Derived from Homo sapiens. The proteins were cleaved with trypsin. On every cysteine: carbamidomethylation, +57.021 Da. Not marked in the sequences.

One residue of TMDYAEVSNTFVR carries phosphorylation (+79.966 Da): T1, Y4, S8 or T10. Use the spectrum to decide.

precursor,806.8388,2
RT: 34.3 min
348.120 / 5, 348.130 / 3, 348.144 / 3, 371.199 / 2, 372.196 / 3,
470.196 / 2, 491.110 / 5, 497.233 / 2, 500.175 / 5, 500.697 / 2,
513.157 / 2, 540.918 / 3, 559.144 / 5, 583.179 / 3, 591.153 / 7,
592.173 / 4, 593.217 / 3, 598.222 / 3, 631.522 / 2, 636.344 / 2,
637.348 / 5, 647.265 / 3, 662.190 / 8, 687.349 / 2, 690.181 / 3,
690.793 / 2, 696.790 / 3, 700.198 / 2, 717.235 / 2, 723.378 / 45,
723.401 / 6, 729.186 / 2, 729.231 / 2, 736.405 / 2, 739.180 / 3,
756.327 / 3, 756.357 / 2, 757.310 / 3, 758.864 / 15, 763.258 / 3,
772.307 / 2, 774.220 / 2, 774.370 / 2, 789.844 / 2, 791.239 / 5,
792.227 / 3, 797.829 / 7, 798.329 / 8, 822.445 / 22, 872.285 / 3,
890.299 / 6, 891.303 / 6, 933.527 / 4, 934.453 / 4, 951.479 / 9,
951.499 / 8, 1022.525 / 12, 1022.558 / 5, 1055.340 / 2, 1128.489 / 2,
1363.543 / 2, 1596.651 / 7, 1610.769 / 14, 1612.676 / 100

b3 at 348.120, y11^2 at 690.793 and y12^2 at 756.327 can be matched with the modification on Y4, but not with it on T1. The fragment evidence, y6 at 723.378, y7 at 822.445 and y9 at 1022.525, agrees with Y4 but not with S8. y6 at 723.378, y7 at 822.445 and y9 at 1022.525 can be matched with the modification on Y4, but not with it on T10. The residue carrying it is Y4: TMDY[Phospho]AEVSNTFVR.

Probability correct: 0.99
Annotation:
prec	1612.676
y6	723.378
y7	822.445
y9	1022.525
y8	951.499
prec-NH3^2	798.329
b5	662.190
prec-H2O^2	797.829
b4	591.153
b7+i	891.303
b7	890.299
b6	791.239
b3	348.120
internal DY[Phospho]AE	559.144
y8-NH3	934.453
b7-H2O	872.285
y12^2	756.327
y11-NH3	1363.543
y11^2	690.793
y5	636.344